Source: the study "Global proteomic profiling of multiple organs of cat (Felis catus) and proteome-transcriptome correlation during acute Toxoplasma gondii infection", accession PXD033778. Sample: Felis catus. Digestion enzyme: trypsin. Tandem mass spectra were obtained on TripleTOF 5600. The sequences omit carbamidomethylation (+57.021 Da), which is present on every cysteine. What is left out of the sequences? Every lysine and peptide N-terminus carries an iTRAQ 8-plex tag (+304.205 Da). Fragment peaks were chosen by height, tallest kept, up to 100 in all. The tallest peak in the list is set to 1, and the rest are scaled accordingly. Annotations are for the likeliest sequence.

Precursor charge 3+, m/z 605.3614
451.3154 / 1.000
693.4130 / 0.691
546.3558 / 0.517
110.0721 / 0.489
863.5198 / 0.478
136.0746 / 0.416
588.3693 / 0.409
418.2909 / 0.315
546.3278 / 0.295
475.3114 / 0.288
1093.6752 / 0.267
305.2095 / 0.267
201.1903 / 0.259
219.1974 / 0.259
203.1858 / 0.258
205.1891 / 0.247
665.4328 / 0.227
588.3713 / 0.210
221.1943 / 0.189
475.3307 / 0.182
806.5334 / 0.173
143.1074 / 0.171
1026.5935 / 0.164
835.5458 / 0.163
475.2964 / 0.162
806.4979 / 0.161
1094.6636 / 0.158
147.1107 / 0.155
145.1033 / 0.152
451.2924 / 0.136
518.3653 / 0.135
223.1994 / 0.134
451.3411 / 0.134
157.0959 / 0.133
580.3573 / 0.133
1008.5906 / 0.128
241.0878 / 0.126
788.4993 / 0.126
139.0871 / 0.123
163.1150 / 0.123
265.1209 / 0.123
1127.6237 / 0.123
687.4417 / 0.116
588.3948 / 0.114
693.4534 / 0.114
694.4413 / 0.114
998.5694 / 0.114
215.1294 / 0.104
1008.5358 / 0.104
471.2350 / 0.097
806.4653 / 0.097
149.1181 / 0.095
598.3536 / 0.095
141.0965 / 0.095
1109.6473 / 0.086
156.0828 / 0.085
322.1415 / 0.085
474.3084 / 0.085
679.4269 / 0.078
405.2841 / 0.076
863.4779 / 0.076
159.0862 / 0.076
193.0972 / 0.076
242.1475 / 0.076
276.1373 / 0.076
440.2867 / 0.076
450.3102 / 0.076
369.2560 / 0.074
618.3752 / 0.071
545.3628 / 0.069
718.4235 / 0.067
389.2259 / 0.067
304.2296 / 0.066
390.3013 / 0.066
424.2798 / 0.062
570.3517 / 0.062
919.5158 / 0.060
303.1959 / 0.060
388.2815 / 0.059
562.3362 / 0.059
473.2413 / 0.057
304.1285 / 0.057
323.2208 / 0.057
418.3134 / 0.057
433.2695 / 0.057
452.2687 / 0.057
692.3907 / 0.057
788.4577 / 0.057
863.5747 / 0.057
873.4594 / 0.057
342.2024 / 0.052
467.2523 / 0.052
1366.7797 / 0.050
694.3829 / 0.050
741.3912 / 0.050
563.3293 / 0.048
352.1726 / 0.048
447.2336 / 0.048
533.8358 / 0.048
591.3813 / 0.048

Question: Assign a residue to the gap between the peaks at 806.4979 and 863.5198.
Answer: Taking the difference yields 57.0219, in agreement with glycine (G), residue mass 57.0215.

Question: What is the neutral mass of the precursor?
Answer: The value is 1813.062 Da, the product of (m/z − 1.00728) and 3.

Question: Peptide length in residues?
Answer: 11 amino acid residues.

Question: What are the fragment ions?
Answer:
110.0721	H immonium
136.0746	Y immonium
305.2095	intact tag
390.3013	a1
418.2909	b1
451.3154	y1
475.3114	b2
518.3653	a3
546.3558	b3
588.3713	y2
687.4417	y3
693.4130	b4
788.4993	y4
806.4979	b5
863.5198	b6
1008.5906	y6
1026.5935	b7
1109.6473	b8-H2O
1127.6237	b8

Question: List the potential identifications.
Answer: IGAFLGYTVHK (prob. 99%)

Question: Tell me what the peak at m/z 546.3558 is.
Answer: The identity of the m/z 546.3558 peak is b3: the first 3 residues (IGA), charge 1+.

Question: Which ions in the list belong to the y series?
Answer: y1, y2, y3, y4 and y6.

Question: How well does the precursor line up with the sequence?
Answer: Theoretical m/z 605.3643; mass error -4.8 ppm.

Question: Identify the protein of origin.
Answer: Interferon alpha inducible protein 6 (IFI6, A0ABI7YYG1), residues 123 to 133.